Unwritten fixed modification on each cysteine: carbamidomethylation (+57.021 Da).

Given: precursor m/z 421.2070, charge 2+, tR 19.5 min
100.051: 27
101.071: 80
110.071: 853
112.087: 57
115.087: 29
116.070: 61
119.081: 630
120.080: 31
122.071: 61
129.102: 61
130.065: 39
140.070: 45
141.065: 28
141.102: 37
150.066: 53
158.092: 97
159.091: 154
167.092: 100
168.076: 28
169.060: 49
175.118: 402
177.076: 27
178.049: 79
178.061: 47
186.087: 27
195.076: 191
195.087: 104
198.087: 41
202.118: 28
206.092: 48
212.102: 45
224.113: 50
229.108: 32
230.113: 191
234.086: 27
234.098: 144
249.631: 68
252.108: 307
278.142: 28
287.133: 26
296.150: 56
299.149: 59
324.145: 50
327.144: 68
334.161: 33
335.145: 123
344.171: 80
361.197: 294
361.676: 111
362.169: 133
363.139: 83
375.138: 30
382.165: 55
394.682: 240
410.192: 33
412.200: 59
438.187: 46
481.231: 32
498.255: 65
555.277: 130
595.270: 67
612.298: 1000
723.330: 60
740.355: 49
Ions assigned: 175.118 -> y1; 361.197 -> y2; 498.255 -> y3; 555.277 -> y4; 278.142 -> y4^2; 612.298 -> y5; 740.355 -> y6; 230.113 -> b2; 287.133 -> b3; 158.092 -> y1-NH3; 344.171 -> y2-NH3; 481.231 -> y3-NH3; 595.270 -> y5-NH3; 723.330 -> y6-NH3; 362.169 -> y6-NH3^2; 212.102 -> b2-H2O; 202.118 -> a2; 412.200 -> p-H2O^2; 167.092 -> internal GH-CO; 186.087 -> internal QG; 195.087 -> internal GH; 252.108 -> internal GGH; 296.150 -> internal HW-CO; 324.145 -> internal HW; 438.187 -> internal GGHW; 101.071 -> imm(Q); 110.071 -> imm(H); 112.087 -> imm(R-NH3); 159.091 -> imm(W)
What it could be:
  TQGGHWR	confident
Elemental formula: C36H52N14O10
Calculated monoisotopic mass: 840.3991 Da
Intensity explained: 63%
Bonds covered: 6 of 6
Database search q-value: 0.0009
Measured neutral mass: 840.399 Da
Cleavage: one end was not made by the enzyme
Residues whose order the peaks leave open: none

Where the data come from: Proteins were digested with trypsin. MS/MS on Q Exactive, fragmentation by HCD.